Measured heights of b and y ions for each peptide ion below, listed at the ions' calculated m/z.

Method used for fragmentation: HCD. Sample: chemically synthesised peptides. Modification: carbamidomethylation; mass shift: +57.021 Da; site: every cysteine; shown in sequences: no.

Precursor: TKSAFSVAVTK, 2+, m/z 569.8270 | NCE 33
```text
1) mz=909.504; height=100; annotation=y9+
2) mz=230.150; height=53; annotation=b2+
3) mz=822.472; height=26; annotation=y8+
4) mz=147.113; height=24; annotation=y1+
5) mz=248.160; height=20; annotation=y2+
6) mz=519.303; height=18; annotation=y10++
7) mz=751.435; height=16; annotation=y7+
8) mz=418.266; height=15; annotation=y4+
9) mz=604.366; height=13; annotation=y6+
10) mz=891.493; height=11; annotation=b9+
11) mz=347.229; height=9; annotation=y3+
12) mz=317.182; height=9; annotation=b3+
13) mz=535.287; height=6; annotation=b5+
14) mz=455.256; height=6; annotation=y9++
```

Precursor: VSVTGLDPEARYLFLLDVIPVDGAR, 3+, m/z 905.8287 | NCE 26
```text
1) mz=614.326; height=100; annotation=y6+
2) mz=941.505; height=41; annotation=y9+
3) mz=1022.565; height=39; annotation=y18++
4) mz=727.410; height=35; annotation=y7+
5) mz=303.178; height=22; annotation=y3+
6) mz=826.478; height=21; annotation=y8+
7) mz=1054.589; height=20; annotation=y10+
8) mz=1165.131; height=18; annotation=y21++
9) mz=1215.655; height=18; annotation=y22++
10) mz=1080.078; height=15; annotation=y19++
11) mz=945.504; height=15; annotation=b17++
12) mz=774.906; height=14; annotation=b14++
13) mz=831.448; height=12; annotation=b15++
14) mz=672.356; height=11; annotation=b7+
15) mz=387.224; height=9; annotation=b4+
16) mz=307.666; height=7; annotation=y6++
17) mz=187.108; height=7; annotation=b2+
18) mz=701.372; height=6; annotation=b13++
19) mz=1401.737; height=6; annotation=b13+
20) mz=1167.673; height=6; annotation=y11+
21) mz=644.830; height=5; annotation=b12++
22) mz=1314.742; height=5; annotation=y12+
23) mz=1548.806; height=5; annotation=b14+
24) mz=887.991; height=4; annotation=b16++
25) mz=1136.620; height=4; annotation=y20++
26) mz=909.517; height=3; annotation=y16++
27) mz=557.329; height=3; annotation=b6+
28) mz=1265.189; height=3; annotation=y23++
29) mz=995.038; height=2; annotation=b18++
30) mz=1288.653; height=2; annotation=b12+
31) mz=444.245; height=2; annotation=b5+
32) mz=418.204; height=2; annotation=y4+
33) mz=1308.705; height=2; annotation=y24++
34) mz=517.273; height=2; annotation=y5+
35) mz=175.119; height=2; annotation=y1+
36) mz=1661.890; height=2; annotation=b15+
37) mz=286.176; height=2; annotation=b3+
38) mz=364.208; height=2; annotation=y7++
39) mz=873.999; height=1; annotation=y15++
40) mz=563.299; height=1; annotation=b11++
41) mz=1125.590; height=1; annotation=b11+
42) mz=1207.154; height=1; annotation=b22++
43) mz=974.039; height=1; annotation=y17++
44) mz=1890.001; height=1; annotation=b17+
45) mz=898.452; height=1; annotation=b9+
46) mz=795.948; height=1; annotation=y14++
47) mz=1989.069; height=1; annotation=b18+
48) mz=1051.580; height=1; annotation=b19++
49) mz=584.340; height=1; annotation=y11++
50) mz=969.489; height=1; annotation=b10+
51) mz=1590.889; height=1; annotation=y14+
52) mz=1774.974; height=1; annotation=b16+
53) mz=246.156; height=1; annotation=y2+
54) mz=1427.826; height=1; annotation=y13+
55) mz=527.798; height=1; annotation=y10++
```

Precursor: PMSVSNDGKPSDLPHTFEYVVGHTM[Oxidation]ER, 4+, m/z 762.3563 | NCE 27
```text
1) mz=940.108; height=100; annotation=y25+++
2) mz=1065.999; height=88; annotation=y18++
3) mz=746.325; height=81; annotation=y6+
4) mz=711.002; height=55; annotation=y18+++
5) mz=878.075; height=47; annotation=y23+++
6) mz=859.901; height=46; annotation=y14++
7) mz=916.419; height=45; annotation=b9+
8) mz=916.443; height=45; annotation=y15++
9) mz=845.393; height=44; annotation=y7+
10) mz=229.101; height=43; annotation=b2+
11) mz=316.133; height=34; annotation=b3+
12) mz=647.300; height=33; annotation=b18+++
13) mz=983.788; height=31; annotation=y26+++
14) mz=772.707; height=30; annotation=y20+++
15) mz=611.298; height=30; annotation=y15+++
16) mz=573.603; height=28; annotation=y14+++
17) mz=701.654; height=28; annotation=b19+++
18) mz=944.462; height=28; annotation=y8+
19) mz=692.322; height=27; annotation=y11++
20) mz=731.303; height=26; annotation=b7+
21) mz=175.119; height=26; annotation=y1+
22) mz=742.846; height=25; annotation=y12++
23) mz=811.375; height=22; annotation=y13++
24) mz=415.201; height=20; annotation=b4+
25) mz=689.304; height=19; annotation=y5+
26) mz=1051.978; height=19; annotation=b19++
27) mz=345.155; height=18; annotation=y5++
28) mz=373.666; height=16; annotation=y6++
29) mz=734.677; height=16; annotation=b20+++
30) mz=554.266; height=15; annotation=y9++
31) mz=502.233; height=15; annotation=b5+
32) mz=832.391; height=14; annotation=b16++
33) mz=423.200; height=13; annotation=y7++
34) mz=552.245; height=13; annotation=y4+
35) mz=664.811; height=13; annotation=b13++
36) mz=541.252; height=12; annotation=y13+++
37) mz=555.263; height=9; annotation=b16+++
```

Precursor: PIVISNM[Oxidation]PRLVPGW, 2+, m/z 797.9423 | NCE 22
```text
1) mz=359.171; height=100; annotation=y3+
2) mz=1236.713; height=42; annotation=b11+
3) mz=310.213; height=25; annotation=b3+
4) mz=211.144; height=19; annotation=b2+
5) mz=618.860; height=13; annotation=b11++
6) mz=1172.588; height=13; annotation=y10+
7) mz=423.297; height=10; annotation=b4+
8) mz=824.478; height=10; annotation=y7+
9) mz=1285.672; height=10; annotation=y11+
10) mz=1384.741; height=8; annotation=y12+
11) mz=1085.556; height=5; annotation=y9+
12) mz=771.407; height=4; annotation=b7+
13) mz=695.897; height=4; annotation=b13++
14) mz=692.874; height=3; annotation=y12++
15) mz=510.329; height=3; annotation=b5+
16) mz=205.097; height=3; annotation=y1+
17) mz=262.119; height=3; annotation=y2+
18) mz=667.387; height=3; annotation=b12++
19) mz=971.513; height=2; annotation=y8+
20) mz=458.240; height=2; annotation=y4+
21) mz=569.326; height=1; annotation=b10++
22) mz=624.372; height=1; annotation=b6+
23) mz=1137.645; height=1; annotation=b10+
24) mz=643.340; height=1; annotation=y11++
25) mz=512.784; height=1; annotation=b9++
26) mz=727.425; height=1; annotation=y6+
27) mz=1024.561; height=1; annotation=b9+
28) mz=749.416; height=1; annotation=y13++
29) mz=1390.787; height=1; annotation=b13+
30) mz=1497.825; height=1; annotation=y13+
```

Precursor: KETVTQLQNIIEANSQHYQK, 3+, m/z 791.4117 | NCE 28
```text
1) mz=1104.507; height=100; annotation=y9+
2) mz=1217.591; height=73; annotation=y10+
3) mz=578.322; height=61; annotation=b10++
4) mz=521.780; height=58; annotation=b9++
5) mz=975.464; height=57; annotation=y8+
6) mz=1042.553; height=49; annotation=b9+
7) mz=1155.637; height=41; annotation=b10+
8) mz=904.427; height=40; annotation=y7+
9) mz=800.451; height=32; annotation=b7+
10) mz=957.987; height=31; annotation=y16++
11) mz=1058.045; height=27; annotation=y18++
12) mz=687.367; height=27; annotation=b6+
13) mz=928.510; height=26; annotation=b8+
14) mz=609.299; height=25; annotation=y10++
15) mz=790.384; height=25; annotation=y6+
16) mz=458.261; height=24; annotation=b4+
17) mz=575.294; height=24; annotation=y4+
18) mz=1122.566; height=23; annotation=y19++
19) mz=438.235; height=20; annotation=y3+
20) mz=258.145; height=18; annotation=b2+
21) mz=147.113; height=17; annotation=y1+
22) mz=488.236; height=17; annotation=y8++
23) mz=552.757; height=15; annotation=y9++
24) mz=1113.561; height=14; annotation=b19++
25) mz=968.000; height=14; annotation=b17++
26) mz=1049.532; height=13; annotation=b18++
27) mz=699.385; height=12; annotation=b12++
28) mz=464.759; height=12; annotation=b8++
29) mz=722.863; height=11; annotation=y12++
30) mz=843.434; height=11; annotation=y14++
31) mz=275.171; height=11; annotation=y2+
32) mz=1007.521; height=10; annotation=y17++
33) mz=1444.718; height=10; annotation=y12+
34) mz=559.309; height=10; annotation=b5+
35) mz=1330.675; height=9; annotation=y11+
36) mz=703.352; height=9; annotation=y5+
37) mz=907.463; height=9; annotation=y15++
38) mz=1268.721; height=9; annotation=b11+
39) mz=359.193; height=8; annotation=b3+
40) mz=665.841; height=6; annotation=y11++
41) mz=786.892; height=6; annotation=y13++
42) mz=634.864; height=6; annotation=b11++
43) mz=734.904; height=5; annotation=b13++
44) mz=395.696; height=4; annotation=y6++
45) mz=1397.763; height=3; annotation=b12+
46) mz=899.471; height=3; annotation=b16++
47) mz=452.717; height=3; annotation=y7++
48) mz=835.441; height=3; annotation=b15++
49) mz=400.729; height=3; annotation=b7++
50) mz=288.150; height=1; annotation=y4++
```

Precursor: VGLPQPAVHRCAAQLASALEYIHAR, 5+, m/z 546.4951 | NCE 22
```text
1) mz=745.392; height=100; annotation=y20+++
2) mz=270.181; height=45; annotation=b3+
3) mz=643.843; height=44; annotation=b12++
4) mz=530.283; height=32; annotation=y9++
5) mz=157.097; height=23; annotation=b2+
6) mz=820.429; height=21; annotation=y22+++
7) mz=659.362; height=21; annotation=y5+
8) mz=565.801; height=17; annotation=y10++
9) mz=788.405; height=17; annotation=y6+
10) mz=622.343; height=13; annotation=y11++
11) mz=383.215; height=13; annotation=y3+
12) mz=496.299; height=12; annotation=y4+
13) mz=533.624; height=11; annotation=b15+++
14) mz=451.248; height=10; annotation=y7++
15) mz=656.339; height=8; annotation=y17+++
16) mz=901.489; height=8; annotation=y7+
17) mz=689.362; height=7; annotation=y18+++
18) mz=743.391; height=7; annotation=b14++
19) mz=394.706; height=7; annotation=y6++
20) mz=486.767; height=6; annotation=y8++
21) mz=557.303; height=6; annotation=b16+++
22) mz=330.185; height=6; annotation=y5++
23) mz=495.930; height=5; annotation=b14+++
24) mz=690.702; height=5; annotation=b20+++
25) mz=686.373; height=5; annotation=y12++
26) mz=1035.549; height=4; annotation=b20++
27) mz=799.933; height=3; annotation=b15++
28) mz=453.243; height=3; annotation=b13+++
29) mz=505.276; height=3; annotation=y14+++
30) mz=495.293; height=3; annotation=b5+
31) mz=192.111; height=2; annotation=y3++
32) mz=353.858; height=2; annotation=y9+++
33) mz=248.653; height=2; annotation=y4++
34) mz=246.156; height=2; annotation=y2+
```

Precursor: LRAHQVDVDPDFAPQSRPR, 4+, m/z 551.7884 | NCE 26
```text
1) mz=585.804; height=100; annotation=y10++
2) mz=517.773; height=50; annotation=b9++
3) mz=410.725; height=35; annotation=b7++
4) mz=750.365; height=32; annotation=y13++
5) mz=303.677; height=27; annotation=b5++
6) mz=643.318; height=23; annotation=y11++
7) mz=479.764; height=23; annotation=y8++
8) mz=390.872; height=20; annotation=y10+++
9) mz=478.288; height=17; annotation=b4+
10) mz=353.211; height=17; annotation=b6++
11) mz=692.852; height=15; annotation=y12++
12) mz=799.900; height=12; annotation=y14++
13) mz=460.259; height=11; annotation=b8++
14) mz=623.812; height=8; annotation=b11++
15) mz=606.347; height=6; annotation=b5+
16) mz=1034.538; height=5; annotation=b9+
17) mz=537.278; height=5; annotation=y9++
18) mz=820.442; height=4; annotation=b7+
19) mz=370.712; height=4; annotation=y6++
20) mz=429.214; height=3; annotation=y11+++
21) mz=406.230; height=2; annotation=y7++
22) mz=576.288; height=2; annotation=y15+++
23) mz=919.511; height=2; annotation=b8+
24) mz=705.415; height=2; annotation=b6+
25) mz=740.416; height=2; annotation=y6+
26) mz=697.347; height=2; annotation=b12++
27) mz=239.648; height=1; annotation=b4++
28) mz=566.299; height=1; annotation=b10++
29) mz=732.865; height=1; annotation=b13++
30) mz=272.172; height=1; annotation=y2+
31) mz=863.929; height=1; annotation=y15++
32) mz=645.654; height=1; annotation=y17+++
33) mz=341.230; height=1; annotation=b3+
34) mz=533.602; height=1; annotation=y14+++
35) mz=270.192; height=1; annotation=b2+
36) mz=462.237; height=1; annotation=y12+++
37) mz=175.119; height=1; annotation=y1+
38) mz=621.975; height=1; annotation=y16+++
39) mz=697.688; height=1; annotation=y18+++
40) mz=515.305; height=1; annotation=y4+
```

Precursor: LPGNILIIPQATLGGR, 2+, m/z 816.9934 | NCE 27
```text
1) mz=799.442; height=100; annotation=y8+
2) mz=912.526; height=49; annotation=y9+
3) mz=1025.610; height=37; annotation=y10+
4) mz=1138.694; height=36; annotation=y11+
5) mz=495.293; height=36; annotation=b5+
6) mz=382.208; height=28; annotation=b4+
7) mz=608.377; height=27; annotation=b6+
8) mz=721.461; height=23; annotation=b7+
9) mz=760.451; height=18; annotation=y15++
10) mz=834.545; height=18; annotation=b8+
11) mz=211.144; height=12; annotation=b2+
12) mz=702.389; height=11; annotation=y7+
13) mz=175.119; height=10; annotation=y1+
```

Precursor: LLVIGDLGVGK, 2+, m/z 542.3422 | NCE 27
```text
1) mz=227.175; height=100; annotation=b2+
2) mz=857.509; height=97; annotation=y9+
3) mz=758.441; height=82; annotation=y8+
4) mz=645.357; height=73; annotation=y7+
5) mz=326.244; height=40; annotation=b3+
6) mz=429.258; height=11; annotation=y9++
7) mz=473.308; height=8; annotation=y5+
8) mz=970.593; height=7; annotation=y10+
9) mz=204.134; height=5; annotation=y2+
10) mz=588.335; height=5; annotation=y6+
11) mz=360.224; height=5; annotation=y4+
12) mz=439.328; height=4; annotation=b4+
13) mz=379.724; height=2; annotation=y8++
14) mz=303.203; height=2; annotation=y3+
15) mz=485.800; height=2; annotation=y10++
16) mz=611.376; height=1; annotation=b6+
17) mz=496.349; height=1; annotation=b5+
18) mz=781.482; height=1; annotation=b8+
19) mz=147.113; height=1; annotation=y1+
20) mz=880.550; height=1; annotation=b9+
21) mz=724.460; height=1; annotation=b7+
```